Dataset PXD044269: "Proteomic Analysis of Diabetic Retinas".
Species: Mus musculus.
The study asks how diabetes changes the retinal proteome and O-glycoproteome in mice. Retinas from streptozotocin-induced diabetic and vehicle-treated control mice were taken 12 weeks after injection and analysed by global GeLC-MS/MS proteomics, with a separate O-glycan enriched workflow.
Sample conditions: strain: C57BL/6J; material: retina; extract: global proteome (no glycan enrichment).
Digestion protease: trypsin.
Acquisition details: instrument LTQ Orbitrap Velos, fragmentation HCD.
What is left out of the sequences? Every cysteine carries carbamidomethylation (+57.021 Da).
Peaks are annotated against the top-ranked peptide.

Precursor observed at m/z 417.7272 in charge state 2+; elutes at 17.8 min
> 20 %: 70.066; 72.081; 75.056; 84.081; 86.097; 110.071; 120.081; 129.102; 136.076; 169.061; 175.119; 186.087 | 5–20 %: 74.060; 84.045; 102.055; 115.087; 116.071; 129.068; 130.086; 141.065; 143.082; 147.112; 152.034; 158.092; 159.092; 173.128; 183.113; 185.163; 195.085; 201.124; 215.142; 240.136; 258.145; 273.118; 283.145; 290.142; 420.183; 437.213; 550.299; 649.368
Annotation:
175.119,y1 +R
290.142,y2 +D
437.213,y3 +F
550.299,y4 +L
649.368,y5 +V
186.087,b2 +GQ
273.118,y2-NH3
420.183,y3-NH3
169.061,b2-NH3
158.092,a2
72.081,imm. V
84.045,imm. Q-NH3
86.097,imm. L/I
120.081,imm. F
Proposed peptide: GQVLFDR (99%)
Modifications: none; Molecular formula: C37H59N11O11; Theoretical neutral mass: 833.4396 Da; Explained intensity: 53%; Protein match: Band 4.1-like protein 2 (Epb41l2, O70318); Taxon: Mus musculus; Precursor neutral mass: 833.440 Da; Residues the ladder does not order: G1-Q2